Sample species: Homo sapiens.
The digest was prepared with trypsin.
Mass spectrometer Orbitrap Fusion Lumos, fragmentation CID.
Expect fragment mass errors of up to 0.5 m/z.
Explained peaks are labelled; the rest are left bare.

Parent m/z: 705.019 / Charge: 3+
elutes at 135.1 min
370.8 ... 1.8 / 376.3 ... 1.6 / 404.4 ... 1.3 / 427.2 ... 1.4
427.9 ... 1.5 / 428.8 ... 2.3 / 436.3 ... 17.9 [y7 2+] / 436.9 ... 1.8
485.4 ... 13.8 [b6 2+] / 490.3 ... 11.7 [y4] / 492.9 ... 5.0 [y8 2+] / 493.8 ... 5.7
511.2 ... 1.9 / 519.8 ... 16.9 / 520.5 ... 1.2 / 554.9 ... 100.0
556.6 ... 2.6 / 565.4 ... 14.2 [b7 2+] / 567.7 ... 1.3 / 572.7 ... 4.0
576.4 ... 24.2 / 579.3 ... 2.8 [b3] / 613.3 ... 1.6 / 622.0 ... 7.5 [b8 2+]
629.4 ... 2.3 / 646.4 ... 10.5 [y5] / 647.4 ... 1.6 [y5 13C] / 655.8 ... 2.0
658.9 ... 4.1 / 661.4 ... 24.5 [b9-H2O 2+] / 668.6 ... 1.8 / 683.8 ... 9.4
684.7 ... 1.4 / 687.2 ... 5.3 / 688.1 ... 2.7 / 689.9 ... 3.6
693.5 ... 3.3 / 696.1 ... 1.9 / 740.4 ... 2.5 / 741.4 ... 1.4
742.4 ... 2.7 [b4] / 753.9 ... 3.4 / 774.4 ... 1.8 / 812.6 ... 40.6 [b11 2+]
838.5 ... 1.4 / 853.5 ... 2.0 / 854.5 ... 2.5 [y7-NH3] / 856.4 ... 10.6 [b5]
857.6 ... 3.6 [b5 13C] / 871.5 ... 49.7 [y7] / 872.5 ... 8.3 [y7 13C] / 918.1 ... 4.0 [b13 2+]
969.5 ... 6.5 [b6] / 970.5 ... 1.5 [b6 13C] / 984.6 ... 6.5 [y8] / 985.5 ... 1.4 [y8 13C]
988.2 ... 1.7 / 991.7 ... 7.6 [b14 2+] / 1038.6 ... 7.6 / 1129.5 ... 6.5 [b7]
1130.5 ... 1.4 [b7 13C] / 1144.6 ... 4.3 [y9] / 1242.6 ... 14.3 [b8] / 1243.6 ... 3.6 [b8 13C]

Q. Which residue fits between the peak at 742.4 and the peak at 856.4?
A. The residue matching the gap of 114.0 is asparagine (N), residue mass 114.0.

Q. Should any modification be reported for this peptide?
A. Affirmative: a TMT 6/10/11-plex tag on the N-terminus, carbamidomethylation on C7 and oxidation on M14.

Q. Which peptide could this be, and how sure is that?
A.
1. (tmt)-DAYYNLC(cam)LPQRPNM(ox)I (99%)

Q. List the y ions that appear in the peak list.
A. y4, y5, y7, y8 and y9.